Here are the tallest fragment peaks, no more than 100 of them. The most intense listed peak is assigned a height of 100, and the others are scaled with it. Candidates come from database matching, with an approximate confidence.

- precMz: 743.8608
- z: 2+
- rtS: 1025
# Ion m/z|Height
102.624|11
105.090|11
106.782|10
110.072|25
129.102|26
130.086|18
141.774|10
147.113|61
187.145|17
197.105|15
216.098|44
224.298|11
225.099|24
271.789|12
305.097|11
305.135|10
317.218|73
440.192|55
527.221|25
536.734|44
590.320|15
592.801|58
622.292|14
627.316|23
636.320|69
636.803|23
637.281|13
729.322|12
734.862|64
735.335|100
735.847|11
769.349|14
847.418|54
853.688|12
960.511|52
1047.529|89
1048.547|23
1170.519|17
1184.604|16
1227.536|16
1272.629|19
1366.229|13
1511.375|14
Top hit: SQSHSIEQSADGLK [99%]
Elemental formula: C60H99N19O25
Monoisotopic mass: 1485.7059 Da
Error: +0.7 ppm
Matched intensity: 77%
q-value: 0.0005
Assignments:
  147.11 y(1)
  317.22 y(3)
  590.32 y(6)
  847.42 y(8)
  960.51 y(9)
  1047.53 y(10)
  1184.60 y(11)
  592.80 y(11)++
  636.32 y(12)++
  216.10 b(2)
  440.19 b(4)
  527.22 b(5)
  769.35 b(7)
  1170.52 b(11)
  1227.54 b(12)
  129.10 y(1)-H2O
  130.09 y(1)-NH3
  627.32 y(12)-H2O++
  622.29 b(6)-H2O
  734.86 parent-H2O++
  735.34 parent-NH3++
  197.11 int. SH-CO
  225.10 int. SH
  110.07 imm. H

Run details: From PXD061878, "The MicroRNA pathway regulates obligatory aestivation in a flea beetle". Organism of origin: Psylliodes chrysocephalus. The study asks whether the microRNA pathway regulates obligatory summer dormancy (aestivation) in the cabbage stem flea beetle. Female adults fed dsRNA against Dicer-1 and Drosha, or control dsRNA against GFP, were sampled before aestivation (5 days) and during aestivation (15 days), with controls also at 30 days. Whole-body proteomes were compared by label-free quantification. Sample conditions: material: whole body, adult females (pool of 4). Proteolysis: trypsin. Run on Q Exactive, fragmented with HCD.